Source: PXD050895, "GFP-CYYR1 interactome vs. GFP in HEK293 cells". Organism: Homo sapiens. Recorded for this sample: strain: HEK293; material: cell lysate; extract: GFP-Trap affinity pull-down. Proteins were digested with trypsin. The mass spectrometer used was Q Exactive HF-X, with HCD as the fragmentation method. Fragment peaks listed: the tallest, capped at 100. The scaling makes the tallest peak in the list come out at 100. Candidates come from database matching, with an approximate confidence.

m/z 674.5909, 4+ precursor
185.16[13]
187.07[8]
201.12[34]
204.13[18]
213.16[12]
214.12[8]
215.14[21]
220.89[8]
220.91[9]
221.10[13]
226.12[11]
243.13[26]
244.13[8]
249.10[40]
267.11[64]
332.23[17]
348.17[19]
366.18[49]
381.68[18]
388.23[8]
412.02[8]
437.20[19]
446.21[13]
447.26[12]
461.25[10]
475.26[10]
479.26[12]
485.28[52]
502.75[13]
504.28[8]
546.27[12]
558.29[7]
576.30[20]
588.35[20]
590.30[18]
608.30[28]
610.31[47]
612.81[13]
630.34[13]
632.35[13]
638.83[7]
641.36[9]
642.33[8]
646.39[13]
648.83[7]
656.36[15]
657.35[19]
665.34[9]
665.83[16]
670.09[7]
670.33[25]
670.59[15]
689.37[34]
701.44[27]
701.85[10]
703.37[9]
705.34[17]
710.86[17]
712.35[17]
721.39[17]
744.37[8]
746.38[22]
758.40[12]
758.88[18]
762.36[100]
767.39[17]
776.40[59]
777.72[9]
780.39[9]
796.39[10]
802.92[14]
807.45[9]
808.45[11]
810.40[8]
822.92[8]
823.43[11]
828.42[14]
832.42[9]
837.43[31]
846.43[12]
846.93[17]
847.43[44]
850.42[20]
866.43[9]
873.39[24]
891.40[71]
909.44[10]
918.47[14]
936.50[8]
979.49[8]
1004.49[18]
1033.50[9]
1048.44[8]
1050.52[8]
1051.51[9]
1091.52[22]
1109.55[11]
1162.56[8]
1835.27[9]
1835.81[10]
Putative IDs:
* EHVLELENSKGPSLASLEGEEDKGK: 0.99
PTMs: none | Chemical formula: C114H187N31O44 | Monoisotopic mass: 2694.3348 Da | Bonds covered: 21 of 24 | Source protein: A-kinase anchor protein 1, mitochondrial (AKAP1, Q92667)
Peak assignments: 204.13: y2 | 332.23: y3 | 447.26: y4 | 576.30: y5 | 705.34: y6 | 762.36: y7 | 381.68: y7^2 | 891.40: y8 | 446.21: y8^2 | 1004.49: y9 | 502.75: y9^2 | 1091.52: y10 | 546.27: y10^2 | 1162.56: y11 | 758.88: y15^2 | 822.92: y16^2 | 866.43: y17^2 | 642.33: y24^4 | 267.11: b2 | 366.18: b3 | 479.26: b4 | 608.30: b5 | 721.39: b6 | 850.42: b7 | 1051.51: b9 | 590.30: b10^2 | 710.86: b13^2 | 767.39: b14^2 | 802.92: b15^2 | 846.43: b16^2 | 558.29: y5-H2O | 873.39: y8-H2O | 437.20: y8-H2O^2 | 249.10: b2-H2O | 348.17: b3-H2O | 461.25: b4-H2O | 703.37: b6-H2O | 832.42: b7-H2O | 1033.50: b9-H2O | 701.85: b13-H2O^2 | 758.40: b14-H2O^2 | 837.43: b16-H2O^2 | 670.09: parent-H2O^4 | 670.33: parent-NH3^4 | 185.16: internal-VL-CO | 187.07: internal-EG | 201.12: internal-SL | 213.16: internal-VL | 215.14: internal-LE-CO | 243.13: internal-LE | 244.13: internal-DK | 846.93: b16^2 M+1